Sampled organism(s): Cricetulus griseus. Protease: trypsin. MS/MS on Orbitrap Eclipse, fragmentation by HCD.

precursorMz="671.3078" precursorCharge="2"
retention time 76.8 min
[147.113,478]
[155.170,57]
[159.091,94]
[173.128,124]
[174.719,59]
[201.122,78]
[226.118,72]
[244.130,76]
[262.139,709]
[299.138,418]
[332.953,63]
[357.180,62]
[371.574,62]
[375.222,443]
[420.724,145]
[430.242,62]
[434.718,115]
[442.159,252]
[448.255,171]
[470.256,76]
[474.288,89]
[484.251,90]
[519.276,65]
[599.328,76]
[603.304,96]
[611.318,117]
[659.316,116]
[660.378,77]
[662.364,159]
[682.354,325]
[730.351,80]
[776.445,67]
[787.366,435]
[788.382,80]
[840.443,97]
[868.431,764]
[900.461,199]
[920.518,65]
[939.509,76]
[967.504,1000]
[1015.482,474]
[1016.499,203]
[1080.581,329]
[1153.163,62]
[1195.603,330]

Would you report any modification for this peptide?
No, there is none to report.

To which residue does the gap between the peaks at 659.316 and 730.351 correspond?
The observed gap, 71.035, agrees with the residue mass of alanine (A), 71.037.

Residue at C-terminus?
That is arginine (R).

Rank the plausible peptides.
1) YYDLGAYYSAR (almost certain, 99%)

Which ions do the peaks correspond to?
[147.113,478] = ?
[155.170,57] = ?
[159.091,94] = ?
[173.128,124] = ?
[174.719,59] = ?
[201.122,78] = ?
[226.118,72] = ?
[244.130,76] = ?
[262.139,709] = ?
[299.138,418] = a(2)
[332.953,63] = ?
[357.180,62] = ?
[371.574,62] = ?
[375.222,443] = ?
[420.724,145] = ?
[430.242,62] = ?
[434.718,115] = ?
[442.159,252] = b(3)
[448.255,171] = ?
[470.256,76] = ?
[474.288,89] = ?
[484.251,90] = ?
[519.276,65] = ?
[599.328,76] = ?
[603.304,96] = ?
[611.318,117] = ?
[659.316,116] = y(5)
[660.378,77] = ?
[662.364,159] = ?
[682.354,325] = ?
[730.351,80] = y(6)
[776.445,67] = ?
[787.366,435] = y(7)
[788.382,80] = ?
[840.443,97] = ?
[868.431,764] = ?
[900.461,199] = y(8)
[920.518,65] = ?
[939.509,76] = ?
[967.504,1000] = ?
[1015.482,474] = y(9)
[1016.499,203] = ?
[1080.581,329] = ?
[1153.163,62] = ?
[1195.603,330] = ?

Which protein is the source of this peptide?
NADH dehydrogenase [ubiquinone] 1 beta subcomplex subunit 10 (Ndufb10, G3HBP7), residues 143 to 153.

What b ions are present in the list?
b3.

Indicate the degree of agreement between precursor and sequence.
Calculated m/z: 671.3091; error: -2.0 ppm.

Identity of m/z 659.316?
The identity of the m/z 659.316 peak is y(5): the last 5 residues (YYSAR), charge 1+.